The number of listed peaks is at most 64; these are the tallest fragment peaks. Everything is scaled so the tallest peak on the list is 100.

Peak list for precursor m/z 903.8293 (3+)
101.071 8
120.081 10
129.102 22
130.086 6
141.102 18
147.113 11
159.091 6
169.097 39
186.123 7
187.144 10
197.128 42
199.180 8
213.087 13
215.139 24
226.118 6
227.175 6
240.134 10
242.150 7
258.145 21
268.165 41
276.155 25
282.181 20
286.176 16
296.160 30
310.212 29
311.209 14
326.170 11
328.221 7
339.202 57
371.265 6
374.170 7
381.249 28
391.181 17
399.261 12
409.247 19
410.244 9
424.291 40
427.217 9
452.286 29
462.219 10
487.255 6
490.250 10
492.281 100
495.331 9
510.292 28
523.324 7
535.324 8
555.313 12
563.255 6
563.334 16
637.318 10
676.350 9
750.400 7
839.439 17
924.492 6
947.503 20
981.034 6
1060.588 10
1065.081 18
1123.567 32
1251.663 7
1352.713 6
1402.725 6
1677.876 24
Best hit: [Gln->pyro-Glu]-QALLTAPALGLPDLTKPFELFVDEK - firm, 99%
Formula: C128H201N27O37; Mass error: -0.6 ppm; Backbone bonds with an ion: 16 of 24
Peak labels:
Q immonium 101.071
F immonium 120.081
y1-H2O 129.102
y1-NH3 130.086
int(AP-CO) 141.102
y1 147.113
int(AP) 169.097
int(LT-CO) 187.144
int(LT-H2O) 197.128
int(LL-CO) 199.180
int(PD) 213.087
int(LT) 215.139
int(LL) 227.175
int(APA) 240.134
int(ALG) 242.150
y2-H2O 258.145
a3 268.165
y2 276.155
int(PAL) 282.181
int(LTA) 286.176
b3 296.160
int(LLT-H2O) 310.212
int(LPD) 326.170
int(LLT) 328.221
int(PALG) 339.202
int(PFE) 374.170
a4 381.249
y3 391.181
int(ALLT) 399.261
b4 409.247
int(PDLT) 427.217
int(PALGL) 452.286
int(PFEL) 487.255
y4 490.250
b5-H2O 492.281
b5 510.292
int(PDLTK) 555.313
y5 637.318
y6 750.400
y14++ 839.439
y16++ 924.492
y17++ 981.034
y19++ 1065.081
y9 1123.567
y10 1251.663
y11 1352.713
y14 1677.876

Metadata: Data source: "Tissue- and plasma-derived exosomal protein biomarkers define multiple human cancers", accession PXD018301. Species listed for the study: Homo sapiens and Mus musculus. Sample conditions: strain: Pan02 (pancreatic cancer cell line); material: exosomes from cell culture supernatant; extract: sequential ultracentrifugation, tryptic digest. The proteins had been digested by trypsin. Frag. method: HCD.